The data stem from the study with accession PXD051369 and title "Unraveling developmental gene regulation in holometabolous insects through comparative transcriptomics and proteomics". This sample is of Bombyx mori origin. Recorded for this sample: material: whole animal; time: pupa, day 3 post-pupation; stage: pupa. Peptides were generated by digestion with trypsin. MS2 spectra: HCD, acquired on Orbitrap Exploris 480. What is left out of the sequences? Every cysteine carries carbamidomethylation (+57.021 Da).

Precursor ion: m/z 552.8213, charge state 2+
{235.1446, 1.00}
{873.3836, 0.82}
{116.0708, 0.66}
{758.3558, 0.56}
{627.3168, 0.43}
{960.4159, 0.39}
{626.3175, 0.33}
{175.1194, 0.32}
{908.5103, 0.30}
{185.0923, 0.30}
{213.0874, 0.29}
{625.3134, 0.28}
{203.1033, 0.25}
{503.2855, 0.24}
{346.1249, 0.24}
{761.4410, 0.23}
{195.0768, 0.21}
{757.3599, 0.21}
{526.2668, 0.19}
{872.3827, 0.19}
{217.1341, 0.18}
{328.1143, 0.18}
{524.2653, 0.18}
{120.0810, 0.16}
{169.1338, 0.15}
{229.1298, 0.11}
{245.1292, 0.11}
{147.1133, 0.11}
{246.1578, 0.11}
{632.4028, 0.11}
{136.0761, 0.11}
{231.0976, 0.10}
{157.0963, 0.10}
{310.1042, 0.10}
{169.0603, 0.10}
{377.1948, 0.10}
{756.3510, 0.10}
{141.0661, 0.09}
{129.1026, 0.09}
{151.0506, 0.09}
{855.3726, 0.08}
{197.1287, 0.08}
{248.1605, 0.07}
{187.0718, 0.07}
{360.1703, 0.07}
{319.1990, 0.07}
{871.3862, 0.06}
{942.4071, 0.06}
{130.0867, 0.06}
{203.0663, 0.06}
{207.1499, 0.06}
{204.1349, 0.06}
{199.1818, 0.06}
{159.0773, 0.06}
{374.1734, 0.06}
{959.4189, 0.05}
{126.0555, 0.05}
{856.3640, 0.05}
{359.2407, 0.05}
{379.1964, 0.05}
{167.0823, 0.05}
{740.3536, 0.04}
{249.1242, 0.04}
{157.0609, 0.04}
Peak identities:
120.0810: imm(F)
129.1026: y_1-H2O
130.0867: y_1-NH3
147.1133: y_1
169.1338: a_2
197.1287: b_2
248.1605: y_2
319.1990: y_3
503.2855: y_9++
632.4028: y_6
761.4410: y_7
908.5103: y_8
Proposed peptide: VPFETLVATK (confidence 0.90)
Modifications: none; Formula: C52H85N11O15; Calculated mass: 1103.6227 Da; Intensity explained: 15%; From protein: UDP-glucuronosyltransferase (UGT44A1, G9LPV9); Location: 93-102; Species: Bombyx mori; Residues whose order the peaks leave open: T5-V7